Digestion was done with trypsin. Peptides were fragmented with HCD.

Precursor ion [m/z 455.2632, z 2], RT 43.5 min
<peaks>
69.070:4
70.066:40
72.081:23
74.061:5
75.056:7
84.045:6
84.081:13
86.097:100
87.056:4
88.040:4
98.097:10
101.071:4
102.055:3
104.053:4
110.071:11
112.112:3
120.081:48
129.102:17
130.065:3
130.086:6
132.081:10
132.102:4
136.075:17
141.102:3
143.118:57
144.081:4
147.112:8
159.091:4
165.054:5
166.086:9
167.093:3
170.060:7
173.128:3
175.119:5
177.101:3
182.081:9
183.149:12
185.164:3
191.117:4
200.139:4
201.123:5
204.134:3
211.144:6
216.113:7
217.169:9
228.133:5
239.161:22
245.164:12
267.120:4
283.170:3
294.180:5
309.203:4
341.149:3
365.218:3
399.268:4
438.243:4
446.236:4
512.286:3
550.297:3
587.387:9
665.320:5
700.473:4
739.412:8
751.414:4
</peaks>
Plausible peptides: {"[+57.0215]-IGGIFAFK": "likely"}
Observed mass: 908.512 Da
Peaks accounted for: 86.097 is immonium L/I | 143.118 is a1 | 120.081 is immonium F | 129.102 is y1-H2O | 84.081 is immonium K-NH3 | 147.112 is y1 | 739.412 is y7 | 130.086 is y1-NH3 | 228.133 is b2 | 294.180 is y2 | 200.139 is a2 | 365.218 is y3 | 512.286 is y4